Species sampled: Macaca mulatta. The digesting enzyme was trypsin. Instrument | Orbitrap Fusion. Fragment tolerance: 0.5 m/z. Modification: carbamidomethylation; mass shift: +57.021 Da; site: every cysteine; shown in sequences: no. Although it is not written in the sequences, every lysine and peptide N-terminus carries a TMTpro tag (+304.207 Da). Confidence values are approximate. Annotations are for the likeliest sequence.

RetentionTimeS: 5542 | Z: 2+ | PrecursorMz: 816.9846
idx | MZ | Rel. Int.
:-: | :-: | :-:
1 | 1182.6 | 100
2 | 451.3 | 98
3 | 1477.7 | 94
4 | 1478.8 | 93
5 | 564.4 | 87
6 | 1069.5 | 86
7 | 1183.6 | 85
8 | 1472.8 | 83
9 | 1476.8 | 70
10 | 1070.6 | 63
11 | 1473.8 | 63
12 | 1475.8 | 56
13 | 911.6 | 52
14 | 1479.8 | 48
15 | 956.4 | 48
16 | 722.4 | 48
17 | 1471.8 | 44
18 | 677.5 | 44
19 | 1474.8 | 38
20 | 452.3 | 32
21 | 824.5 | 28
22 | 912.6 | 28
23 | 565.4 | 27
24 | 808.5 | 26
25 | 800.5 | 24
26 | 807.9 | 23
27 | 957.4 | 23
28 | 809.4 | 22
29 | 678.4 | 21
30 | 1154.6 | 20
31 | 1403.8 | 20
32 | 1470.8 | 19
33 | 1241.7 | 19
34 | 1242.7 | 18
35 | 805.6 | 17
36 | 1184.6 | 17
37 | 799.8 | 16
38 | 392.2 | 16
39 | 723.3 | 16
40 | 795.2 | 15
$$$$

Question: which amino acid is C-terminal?
Lysine (K).

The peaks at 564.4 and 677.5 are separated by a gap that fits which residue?
The spacing of 113.1 matches leucine or isoleucine (L/I), whose residue mass is 113.1.

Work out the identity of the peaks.
y2 564.4, y3 677.5, y4 824.5, y5 911.6, y7 1154.6, y8 1241.7, b1 392.2, b4 722.4, b5 809.4, b6 956.4, b7 1069.5, b8 1182.6, y1 or a2 451.3, prec-18^2 807.9, y2+i 565.4, y3+i 678.4, b4+i 723.3, y5+i 912.6, b6+i 957.4, b7+i 1070.6, b8+i 1183.6, y8+i 1242.7

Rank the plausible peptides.
SSGWSFIIK - 0.99

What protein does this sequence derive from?
Complement component C7 (C7, A0A1D5Q0A8), residues 351 to 359; the same sequence is also encoded elsewhere (other genes: 1).

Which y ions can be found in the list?
y2, y3, y4, y5, y7 and y8.

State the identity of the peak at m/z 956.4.
m/z 956.4 is assigned as b6, that is, the first 6 residues (SSGWSF), charge 1+.